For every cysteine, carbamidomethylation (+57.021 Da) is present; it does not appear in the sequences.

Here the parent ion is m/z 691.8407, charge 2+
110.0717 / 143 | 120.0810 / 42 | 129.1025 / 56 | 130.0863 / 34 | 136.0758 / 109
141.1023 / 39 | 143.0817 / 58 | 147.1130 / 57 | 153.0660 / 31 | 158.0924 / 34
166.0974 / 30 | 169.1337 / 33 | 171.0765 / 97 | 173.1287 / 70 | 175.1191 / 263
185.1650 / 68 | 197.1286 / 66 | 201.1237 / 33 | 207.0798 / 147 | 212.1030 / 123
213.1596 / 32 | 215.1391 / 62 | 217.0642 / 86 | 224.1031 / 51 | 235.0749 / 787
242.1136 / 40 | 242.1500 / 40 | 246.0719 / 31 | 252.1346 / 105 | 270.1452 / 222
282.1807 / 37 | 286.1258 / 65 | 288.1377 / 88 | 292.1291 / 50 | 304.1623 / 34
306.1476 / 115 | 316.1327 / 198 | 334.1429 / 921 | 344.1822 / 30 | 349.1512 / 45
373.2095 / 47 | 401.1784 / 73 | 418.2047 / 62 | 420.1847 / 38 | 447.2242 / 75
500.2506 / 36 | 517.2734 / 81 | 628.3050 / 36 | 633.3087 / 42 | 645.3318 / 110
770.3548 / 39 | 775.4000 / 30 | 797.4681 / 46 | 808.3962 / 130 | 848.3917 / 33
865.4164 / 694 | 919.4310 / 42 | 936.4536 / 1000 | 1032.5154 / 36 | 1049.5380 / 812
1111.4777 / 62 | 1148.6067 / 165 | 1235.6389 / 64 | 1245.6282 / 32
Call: M(ox)SVIAGYQVNER (confidence 99%)
Chemical formula: C58H95N17O20S
Share of listed intensity explained: 81%
Bonds covered: 11 of 11
Residues whose order the peaks leave open: none
What each peak is: {"175.1191": "y1", "304.1623": "y2", "418.2047": "y3", "517.2734": "y4", "645.3318": "y5", "808.3962": "y6", "865.4164": "y7", "936.4536": "y8", "1049.5380": "y9", "1148.6067": "y10", "1235.6389": "y11", "235.0749": "b2", "334.1429": "b3", "447.2242": "b4", "158.0924": "y1-NH3", "401.1784": "y3-NH3", "628.3050": "y5-NH3", "919.4310": "y8-NH3", "1032.5154": "y9-NH3", "171.0765": "b2-CH4SO", "217.0642": "b2-H2O", "270.1452": "b3-CH4SO", "316.1327": "b3-H2O", "500.2506": "b5-H2O", "848.3917": "b8-H2O", "207.0798": "a2", "306.1476": "a3", "185.1650": "int VI-CO", "213.1596": "int VI", "242.1500": "int IAG", "292.1291": "int YQ", "349.1512": "int GYQ", "420.1847": "int AGYQ", "136.0758": "immonium Y"}

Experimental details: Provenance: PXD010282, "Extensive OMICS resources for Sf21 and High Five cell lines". Species listed for the study: Spodoptera frugiperda and Trichoplusia ni. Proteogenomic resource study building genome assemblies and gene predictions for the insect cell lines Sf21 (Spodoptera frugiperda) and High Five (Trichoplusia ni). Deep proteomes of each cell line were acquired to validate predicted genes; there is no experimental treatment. Sample details: strain: Sf21; material: cells; extract: tryptic peptides, high pH reversed-phase prefractionated; method: MaxQuant Andromeda peak list, HCD FTMS. Digestion was done with trypsin. Peaks come from MaxQuant's processed lists, in which most multiply charged fragments are given as 1+.